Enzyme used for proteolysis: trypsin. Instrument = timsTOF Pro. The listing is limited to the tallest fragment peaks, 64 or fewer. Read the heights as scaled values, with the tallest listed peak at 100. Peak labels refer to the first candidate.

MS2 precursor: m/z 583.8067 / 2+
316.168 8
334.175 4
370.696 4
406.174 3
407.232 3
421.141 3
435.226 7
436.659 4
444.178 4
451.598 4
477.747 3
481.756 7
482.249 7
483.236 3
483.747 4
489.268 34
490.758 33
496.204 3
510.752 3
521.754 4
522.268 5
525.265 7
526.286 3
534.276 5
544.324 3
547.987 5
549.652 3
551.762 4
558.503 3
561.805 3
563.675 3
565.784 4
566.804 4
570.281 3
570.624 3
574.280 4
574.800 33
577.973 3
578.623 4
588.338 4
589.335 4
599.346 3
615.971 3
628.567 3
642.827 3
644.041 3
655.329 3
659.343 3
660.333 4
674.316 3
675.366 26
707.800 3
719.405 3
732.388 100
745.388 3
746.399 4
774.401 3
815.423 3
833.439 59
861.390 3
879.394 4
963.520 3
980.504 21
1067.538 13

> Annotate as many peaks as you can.
489.268  y(5)
588.338  y(6)
675.366  y(7)
732.388  y(8)
833.439  y(9)
980.504  y(10)
490.758  y(10)(2+)
1067.538  y(11)
534.276  y(11)(2+)
334.175  b(3)
435.226  b(4)
815.423  y(9)-18
481.756  y(10)-18(2+)
482.249  y(10)-17(2+)
525.265  y(11)-18(2+)
316.168  b(3)-18
660.333  b(7)-18
407.232  a(4)
574.800  precursor-18(2+)

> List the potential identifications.
VSFTGSVPTGSK
How sure: high
Next best: none in contention

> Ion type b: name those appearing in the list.
b3 and b4.

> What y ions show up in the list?
y5, y6, y7, y8, y9, y10 and y11.